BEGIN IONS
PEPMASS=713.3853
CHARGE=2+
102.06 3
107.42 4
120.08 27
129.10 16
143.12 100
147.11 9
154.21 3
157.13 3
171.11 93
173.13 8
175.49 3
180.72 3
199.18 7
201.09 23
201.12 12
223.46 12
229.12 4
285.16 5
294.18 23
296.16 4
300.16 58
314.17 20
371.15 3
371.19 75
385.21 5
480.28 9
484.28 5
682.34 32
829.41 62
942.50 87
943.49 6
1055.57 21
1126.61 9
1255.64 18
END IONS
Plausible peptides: {"AVEAIIFSDSVFK": "almost certain, 99%"}
PTMs: none; Molecular formula: C67H104N14O20; Share of listed intensity explained: 92%; Bond coverage: 9 of 12; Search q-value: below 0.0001; Protein: Protein pelota homolog (pelA, A0A060HN38); Position in protein: 327-339; Protein's organism: Nitrososphaera viennensis; Observed mass: 1424.756 Da
Peak labels:
- y1, 147.11
- y2, 294.18
- y4, 480.28
- y6, 682.34
- y7, 829.41
- y8, 942.50
- y9, 1055.57
- y10, 1126.61
- y11, 1255.64
- b2, 171.11
- b3, 300.16
- b4, 371.19
- b5, 484.28
- y1-H2O, 129.10
- a2, 143.12
- int. EA, 201.09
- int. VE-CO, 201.12
- int. VE, 229.12
- int. EAI-H2O, 296.16
- int. EAI, 314.17
- immonium E, 102.06
- immonium F, 120.08

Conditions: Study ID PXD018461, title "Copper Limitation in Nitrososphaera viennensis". The sample analysed here came from Nitrososphaera viennensis EN76. Sample conditions: strain: EN76; material: cells; treatment: copper limitation (TETA chelator); time: 13 days; extract: TRIzol protein extract. Proteins were proteolysed with trypsin. MS instrument: Q Exactive Plus. The peak lists were processed by MaxQuant, which moves fragments of known charge to their 1+ m/z.